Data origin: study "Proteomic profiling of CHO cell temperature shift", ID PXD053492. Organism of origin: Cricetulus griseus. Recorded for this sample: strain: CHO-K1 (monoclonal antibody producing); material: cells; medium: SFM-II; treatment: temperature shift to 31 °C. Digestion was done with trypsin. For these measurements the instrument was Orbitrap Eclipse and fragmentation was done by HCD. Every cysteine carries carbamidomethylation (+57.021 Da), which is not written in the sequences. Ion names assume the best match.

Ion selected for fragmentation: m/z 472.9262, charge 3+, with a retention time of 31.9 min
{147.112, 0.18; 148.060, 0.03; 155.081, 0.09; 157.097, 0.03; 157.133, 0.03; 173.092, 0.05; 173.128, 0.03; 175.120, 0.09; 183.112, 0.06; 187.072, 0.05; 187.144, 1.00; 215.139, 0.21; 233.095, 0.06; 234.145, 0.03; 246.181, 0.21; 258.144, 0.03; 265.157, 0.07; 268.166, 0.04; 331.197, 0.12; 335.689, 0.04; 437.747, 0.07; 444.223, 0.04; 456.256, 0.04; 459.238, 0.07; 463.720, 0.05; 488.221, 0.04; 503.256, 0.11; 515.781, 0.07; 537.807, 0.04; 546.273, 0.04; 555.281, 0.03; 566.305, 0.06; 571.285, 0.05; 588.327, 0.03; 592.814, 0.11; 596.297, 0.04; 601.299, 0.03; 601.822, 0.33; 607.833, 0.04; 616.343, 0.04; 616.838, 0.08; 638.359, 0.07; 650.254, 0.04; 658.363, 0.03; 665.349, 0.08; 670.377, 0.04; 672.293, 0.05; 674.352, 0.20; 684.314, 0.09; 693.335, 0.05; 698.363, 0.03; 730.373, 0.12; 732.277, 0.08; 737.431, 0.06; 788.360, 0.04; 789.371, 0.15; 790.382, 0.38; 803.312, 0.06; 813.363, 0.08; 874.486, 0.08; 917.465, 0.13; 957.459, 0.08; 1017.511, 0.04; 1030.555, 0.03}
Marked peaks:
y(1) +K	147.112
y(2) +V	246.181
y(7)	789.371
y(8) +K	917.465
y(8)^2	459.238
y(9) +I	1030.555
y(9)^2	515.781
y(10)^2 +T	566.305
y(11)^2 +A	601.822
y(12)^2 +L	658.363
b(2) +TL	215.139
y(11)-18^2	592.814
b(3)-18	268.166
a(2)	187.144
internal AT-18	155.081
internal AT	173.092
internal KE	258.144
Call: TLATIKEQNGDVK (confident, 99%)
Chemical formula: C60H105N17O22 | Calculated mass: 1415.7620 Da | Precursor error: -3.7 ppm | Cleavages seen: 8 of 12 | Organism: Cricetulus griseus | Residues the ladder does not order: E7-D11